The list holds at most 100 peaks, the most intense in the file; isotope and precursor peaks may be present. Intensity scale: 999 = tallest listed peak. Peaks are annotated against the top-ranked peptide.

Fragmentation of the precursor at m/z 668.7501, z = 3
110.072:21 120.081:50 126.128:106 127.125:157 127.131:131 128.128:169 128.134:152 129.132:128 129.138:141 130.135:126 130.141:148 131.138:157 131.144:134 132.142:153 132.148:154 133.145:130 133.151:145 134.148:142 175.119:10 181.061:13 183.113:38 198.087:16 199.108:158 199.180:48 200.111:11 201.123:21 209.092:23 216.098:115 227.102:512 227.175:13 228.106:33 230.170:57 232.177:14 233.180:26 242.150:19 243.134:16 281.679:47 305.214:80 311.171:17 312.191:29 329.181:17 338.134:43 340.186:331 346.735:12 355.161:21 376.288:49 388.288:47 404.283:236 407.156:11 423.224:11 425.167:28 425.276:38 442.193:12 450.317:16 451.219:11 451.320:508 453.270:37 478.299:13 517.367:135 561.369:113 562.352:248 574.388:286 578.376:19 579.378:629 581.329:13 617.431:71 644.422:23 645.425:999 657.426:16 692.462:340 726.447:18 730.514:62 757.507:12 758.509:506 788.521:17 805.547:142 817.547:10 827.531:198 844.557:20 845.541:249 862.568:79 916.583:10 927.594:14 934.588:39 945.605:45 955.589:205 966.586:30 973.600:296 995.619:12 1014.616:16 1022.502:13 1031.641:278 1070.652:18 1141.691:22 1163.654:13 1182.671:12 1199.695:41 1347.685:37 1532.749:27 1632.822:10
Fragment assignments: 451.32 (y1+), 579.38 (y2+), 692.46 (y3+), 346.74 (y3++), 805.55 (y4+), 934.59 (y5+), 1031.64 (y6+), 404.28 (b1+), 517.37 (b2+), 574.39 (b3+), 645.43 (b4+), 758.51 (b5+), 845.54 (b6+), 973.60 (b7+), 1070.65 (b8+), 1199.70 (b9+), 561.37 (y2-H2O+), 562.35 (y2-NH3+), 281.68 (y2-NH3++), 788.52 (y4-NH3+), 916.58 (y5-H2O+), 1014.62 (y6-NH3+), 1141.69 (y7-H2O+), 827.53 (b6-H2O+), 955.59 (b7-H2O+), 1182.67 (b9-NH3+), 376.29 (a1+), 617.43 (a4+), 730.51 (a5+), 817.55 (a6+), 945.61 (a7+), 183.11 (int. IS-H2O), 198.09 (int. SQ-H2O), 199.11 (int. PE-CO), 199.18 (int. LI-CO), 201.12 (int. IS), 209.09 (int. PE-H2O), 216.10 (int. SQ), 227.10 (int. PE), 227.18 (int. LI), 242.15 (int. IQ), 243.13 (int. EL), 311.17 (int. ISQ-H2O), 329.18 (int. ISQ), 340.19 (int. PEL), 355.16 (int. QPE), 442.19 (int. SQPE), 453.27 (int. PELI), 581.33 (int. PELIQ), 305.21 (intact tag), 126.13 (reporter ion), 127.13 (reporter ion), 127.13 (reporter ion), 128.13 (reporter ion), 128.13 (reporter ion), 129.13 (reporter ion), 129.14 (reporter ion), 130.14 (reporter ion), 130.14 (reporter ion), 131.14 (reporter ion), 131.14 (reporter ion), 132.14 (reporter ion), 132.15 (reporter ion), 133.15 (reporter ion), 133.15 (reporter ion), 134.15 (reporter ion), 200.11 (int. PE-CO isotope), 228.11 (int. PE isotope)
ID: (+304.21)-VLGAISQPELIQK(+304.21)
Chance of being right: 99%
Modified residues: a TMTpro tag on the N-terminus and a TMTpro tag on K13; Mass error: +0.4 ppm; Bond coverage: 12 of 12; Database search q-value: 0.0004; Organism: Python bivittatus; Precursor neutral mass: 2003.228 Da

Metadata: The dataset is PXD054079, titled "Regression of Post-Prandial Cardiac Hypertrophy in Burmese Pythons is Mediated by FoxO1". Sample species: Python bivittatus. Sample details: material: heart ventricle tissue; mixed: pooled feeding timepoints (TMT multiplex). Digestion was done with trypsin. The mass spectrometer used for acquisition was Q Exactive HF-X. These are deconvoluted peaks, so an ion of higher charge, the precursor included, can appear at its 1+ m/z.